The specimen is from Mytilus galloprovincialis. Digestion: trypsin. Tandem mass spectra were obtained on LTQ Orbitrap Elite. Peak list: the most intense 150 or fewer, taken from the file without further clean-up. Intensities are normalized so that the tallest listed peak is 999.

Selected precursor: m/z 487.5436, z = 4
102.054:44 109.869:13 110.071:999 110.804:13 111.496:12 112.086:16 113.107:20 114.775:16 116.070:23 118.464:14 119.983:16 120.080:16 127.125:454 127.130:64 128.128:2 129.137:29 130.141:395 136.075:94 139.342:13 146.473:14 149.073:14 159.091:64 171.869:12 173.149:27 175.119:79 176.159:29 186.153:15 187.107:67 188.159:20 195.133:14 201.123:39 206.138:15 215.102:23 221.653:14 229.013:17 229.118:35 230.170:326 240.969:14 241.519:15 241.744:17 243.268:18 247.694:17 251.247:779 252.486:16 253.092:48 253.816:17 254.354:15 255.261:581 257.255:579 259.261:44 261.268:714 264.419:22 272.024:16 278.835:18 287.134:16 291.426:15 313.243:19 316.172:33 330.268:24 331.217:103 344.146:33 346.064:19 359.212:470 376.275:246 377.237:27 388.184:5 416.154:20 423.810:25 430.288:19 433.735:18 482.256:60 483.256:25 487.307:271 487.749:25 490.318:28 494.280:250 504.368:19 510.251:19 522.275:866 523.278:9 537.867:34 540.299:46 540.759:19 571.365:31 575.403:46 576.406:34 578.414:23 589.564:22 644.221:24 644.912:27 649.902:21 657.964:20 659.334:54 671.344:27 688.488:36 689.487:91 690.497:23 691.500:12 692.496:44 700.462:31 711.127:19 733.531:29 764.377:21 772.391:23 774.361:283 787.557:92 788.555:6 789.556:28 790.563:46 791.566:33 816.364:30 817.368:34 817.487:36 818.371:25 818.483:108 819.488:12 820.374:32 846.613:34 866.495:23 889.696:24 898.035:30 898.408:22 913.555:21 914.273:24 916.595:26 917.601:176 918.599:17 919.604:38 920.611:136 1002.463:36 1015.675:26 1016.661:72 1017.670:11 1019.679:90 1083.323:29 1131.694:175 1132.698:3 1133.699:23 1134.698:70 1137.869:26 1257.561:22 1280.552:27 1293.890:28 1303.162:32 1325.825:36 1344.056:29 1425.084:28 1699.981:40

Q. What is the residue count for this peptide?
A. The peptide has 10 residues.

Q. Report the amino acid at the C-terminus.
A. Lysine [K].

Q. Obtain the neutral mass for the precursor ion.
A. 1946.145 Da, the result of (m/z minus 1.00728) times 4.

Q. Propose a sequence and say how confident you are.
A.
1) [TMT6plex]-EYHDVEVLK[TMT6plex]K[TMT6plex] (confidence 0.99)

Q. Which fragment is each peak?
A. 102.05 [E immonium], 110.07 [H immonium], 127.13 [reporter ion], 127.13 [reporter ion], 128.13 [reporter ion], 129.14 [reporter ion], 130.14 [reporter ion], 136.08 [Y immonium], 230.17 [whole tag], 331.22 [a1], 344.15 [int DVE], 359.21 [b1], 376.28 [y1], 416.15 [int YHD], 423.81 [y3^2+], 494.28 [a2], 522.28 [b2], 523.28 [b2 isotope], 537.87 [y5^2+], 644.91 [y7^2+], 659.33 [b3], 733.53 [y2], 774.36 [b4], 846.61 [y3], 1002.46 [b6]

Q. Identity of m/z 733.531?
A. The signal at m/z 733.531 corresponds to y2, namely the last 2 residues (KK), charge 1+.

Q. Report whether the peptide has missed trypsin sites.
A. Yes, 1: after K9.